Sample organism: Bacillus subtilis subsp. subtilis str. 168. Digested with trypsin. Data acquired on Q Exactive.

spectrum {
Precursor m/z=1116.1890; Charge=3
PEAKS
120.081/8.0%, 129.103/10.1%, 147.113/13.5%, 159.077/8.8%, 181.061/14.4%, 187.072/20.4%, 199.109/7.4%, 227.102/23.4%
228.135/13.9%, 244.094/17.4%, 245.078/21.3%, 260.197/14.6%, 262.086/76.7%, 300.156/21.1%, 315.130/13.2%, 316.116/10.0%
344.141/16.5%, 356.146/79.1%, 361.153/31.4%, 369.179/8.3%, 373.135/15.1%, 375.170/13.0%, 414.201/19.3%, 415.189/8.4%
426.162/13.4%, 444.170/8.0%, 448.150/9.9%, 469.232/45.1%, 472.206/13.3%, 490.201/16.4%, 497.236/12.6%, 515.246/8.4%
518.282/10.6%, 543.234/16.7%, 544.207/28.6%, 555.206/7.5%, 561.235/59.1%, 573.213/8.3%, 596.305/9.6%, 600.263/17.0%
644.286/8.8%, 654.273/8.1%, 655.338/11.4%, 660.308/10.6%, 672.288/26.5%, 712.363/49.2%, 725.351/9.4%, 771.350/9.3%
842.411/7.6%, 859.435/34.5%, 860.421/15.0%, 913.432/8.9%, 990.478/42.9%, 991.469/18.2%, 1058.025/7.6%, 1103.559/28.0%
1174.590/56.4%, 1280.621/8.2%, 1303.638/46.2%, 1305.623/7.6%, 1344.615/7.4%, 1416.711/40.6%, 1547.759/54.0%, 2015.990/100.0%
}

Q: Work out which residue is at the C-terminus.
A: K (lysine).

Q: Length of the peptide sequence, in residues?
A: Number of residues: 30.

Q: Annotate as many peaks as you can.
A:
| m/z | ion |
|---|---|
| 147.11 | y1 |
| 260.20 | y2 |
| 518.28 | y4 |
| 655.34 | y5 |
| 712.36 | y6 |
| 859.44 | y7 |
| 990.48 | y8 |
| 1103.56 | y9 |
| 1174.59 | y10 |
| 1303.64 | y11 |
| 1416.71 | y12 |
| 1547.76 | y13 |
| 2015.99 | y17 |
| 1058.03 | y18^2 |
| 187.07 | b2 |
| 300.16 | b3 |
| 414.20 | b4 |
| 561.24 | b5 |
| 660.31 | b6 |
| 129.10 | y1-H2O |
| 842.41 | y7-NH3 |
| 497.24 | b5-CH4SO |
| 544.21 | b5-NH3 |
| 596.31 | b6-CH4SO |
| 725.35 | b7-CH4SO |
| 159.08 | a2 |
| 199.11 | int(PE-CO) |
| 227.10 | int(PE) |
| 228.14 | int(IN) |
| 244.09 | int(GAD) |
| 245.08 | int(DE) |
| 262.09 | int(NM[Oxidation]) |
| 315.13 | int(AGAD) |
| 316.12 | int(ADE) |
| 356.15 | int(PEE) |
| 361.15 | int(NM[Oxidation]V) |
| 373.14 | int(GADE) |
| 375.17 | int(INM[Oxidation]) |
| 469.23 | int(PEEI) |
| 490.20 | int(NM[Oxidation]VE) |
| 120.08 | immonium F |

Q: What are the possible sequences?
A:
- DAINM[Oxidation]VEAGADEVPEEIMLEAIMFGHEEIK, probability 99%

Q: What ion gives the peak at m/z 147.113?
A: The ion y1 accounts for m/z 147.113: the last residue (K), charge 1+.

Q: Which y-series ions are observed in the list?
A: y1, y2, y4, y5, y6, y7, y8, y9, y10, y11, y12, y13, y17 and y18.